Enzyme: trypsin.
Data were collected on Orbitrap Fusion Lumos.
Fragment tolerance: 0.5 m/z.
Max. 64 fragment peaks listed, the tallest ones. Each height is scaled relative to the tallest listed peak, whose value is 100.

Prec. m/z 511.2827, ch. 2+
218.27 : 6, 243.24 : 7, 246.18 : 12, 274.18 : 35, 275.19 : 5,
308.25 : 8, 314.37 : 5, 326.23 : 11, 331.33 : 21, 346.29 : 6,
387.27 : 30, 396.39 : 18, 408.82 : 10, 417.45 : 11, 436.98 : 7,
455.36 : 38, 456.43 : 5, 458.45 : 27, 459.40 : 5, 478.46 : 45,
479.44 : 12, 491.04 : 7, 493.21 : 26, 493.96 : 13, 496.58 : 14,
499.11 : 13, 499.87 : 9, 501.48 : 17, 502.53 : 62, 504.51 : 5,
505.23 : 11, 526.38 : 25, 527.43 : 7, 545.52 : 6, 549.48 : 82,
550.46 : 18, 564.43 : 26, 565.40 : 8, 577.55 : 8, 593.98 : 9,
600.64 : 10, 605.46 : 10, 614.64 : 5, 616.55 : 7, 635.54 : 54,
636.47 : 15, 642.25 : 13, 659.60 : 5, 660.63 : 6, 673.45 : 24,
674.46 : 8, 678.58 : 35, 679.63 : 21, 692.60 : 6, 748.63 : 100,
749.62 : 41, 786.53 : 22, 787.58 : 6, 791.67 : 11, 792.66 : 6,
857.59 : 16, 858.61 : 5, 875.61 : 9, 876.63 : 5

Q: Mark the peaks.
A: 549.48 -> y5+ | 502.53 -> p-H2O++ | 478.46 -> y4+ | 455.36 -> b4-H2O+ | 678.58 -> y6+ | 526.38 -> b5-H2O+ | 673.45 -> b6-H2O+ | 786.53 -> b7-H2O+ | 331.33 -> y3+ | 396.39 -> y7++ | 550.46 -> y5+ 13C | 857.59 -> b8-H2O+ | 479.44 -> y4+ 13C | 791.67 -> y7+ | 326.23 -> b3-H2O+ | 875.61 -> b8+ | 674.46 -> b6-H2O+ 13C | 527.43 -> b5-H2O+ 13C | 660.63 -> y6-H2O+ | 218.27 -> y2+ | 787.58 -> b7-H2O+ 13C | 792.66 -> y7+ 13C | 314.37 -> y3-NH3+ | 456.43 -> b4-H2O+ 13C | 876.63 -> b8+ 13C | 858.61 -> b8-H2O+ 13C

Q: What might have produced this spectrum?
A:
- ETLEAFLAK [very high, 99%]

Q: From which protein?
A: 4-coumarate--CoA ligase (SELMODRAFT_133629, D8T7A7), residues 328 to 336 (shared; other genes: 2).

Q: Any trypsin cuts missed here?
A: There are none.

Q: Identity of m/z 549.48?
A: m/z 549.48 is labelled y5+, which refers to the last 5 residues (AFLAK), charge 1+.

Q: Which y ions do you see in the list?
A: y2, y3, y4, y5, y6 and y7.